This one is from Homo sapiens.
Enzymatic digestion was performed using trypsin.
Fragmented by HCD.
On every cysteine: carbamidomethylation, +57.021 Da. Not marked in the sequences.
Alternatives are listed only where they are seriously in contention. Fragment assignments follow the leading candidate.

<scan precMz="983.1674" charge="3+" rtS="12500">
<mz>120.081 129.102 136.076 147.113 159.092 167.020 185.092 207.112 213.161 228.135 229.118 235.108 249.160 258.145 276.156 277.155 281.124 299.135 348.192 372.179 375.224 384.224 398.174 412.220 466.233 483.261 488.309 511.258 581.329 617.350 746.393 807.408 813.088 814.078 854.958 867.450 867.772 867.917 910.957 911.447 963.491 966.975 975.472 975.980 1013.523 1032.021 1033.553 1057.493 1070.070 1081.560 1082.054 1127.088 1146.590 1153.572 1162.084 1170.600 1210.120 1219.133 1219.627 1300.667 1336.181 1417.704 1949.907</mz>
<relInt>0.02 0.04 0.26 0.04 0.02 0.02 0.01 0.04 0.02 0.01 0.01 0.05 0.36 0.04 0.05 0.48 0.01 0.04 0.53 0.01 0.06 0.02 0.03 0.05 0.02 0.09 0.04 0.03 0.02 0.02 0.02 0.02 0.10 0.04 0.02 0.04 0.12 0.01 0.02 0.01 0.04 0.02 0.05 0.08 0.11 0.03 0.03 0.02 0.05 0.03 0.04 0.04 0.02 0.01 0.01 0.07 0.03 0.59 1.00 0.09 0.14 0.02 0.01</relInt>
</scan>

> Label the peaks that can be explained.
120.081 = immonium F | 129.102 = y1-H2O+ | 136.076 = immonium Y | 147.113 = y1+ | 185.092 = internal PS | 207.112 = internal YA-CO | 213.161 = internal IV | 228.135 = internal NI | 229.118 = internal VE | 235.108 = internal YA | 249.160 = a2+ | 258.145 = y2-H2O+ | 276.156 = y2+ | 277.155 = b2+ | 281.124 = internal PSN-H2O | 299.135 = internal PSN | 348.192 = b3+ | 372.179 = internal LEE | 375.224 = y3+ | 398.174 = internal YAY | 412.220 = internal PSNI | 483.261 = a4+ | 488.309 = y4+ | 511.258 = b4+ | 617.350 = y5+ | 746.393 = y6+ | 854.958 = y15++ | 910.957 = y16-NH3++ | 1013.523 = y18++ | 1033.553 = y9+ | 1070.070 = y19++ | 1127.088 = y20++ | 1162.084 = y21-NH3++ | 1170.600 = y21++ | 1210.120 = y22-H2O++ | 1219.133 = y22++ | 1219.627 = y22++ M+1 | 1300.667 = y23++ | 1336.181 = y24++ | 1417.704 = y25++

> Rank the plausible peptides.
IYAYPSNITSETGFRTISSLEEIVEK
Chance of being right: 99%

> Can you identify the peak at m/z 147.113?
That peak, m/z 147.113, is y1+: the last residue (K), charge 1+.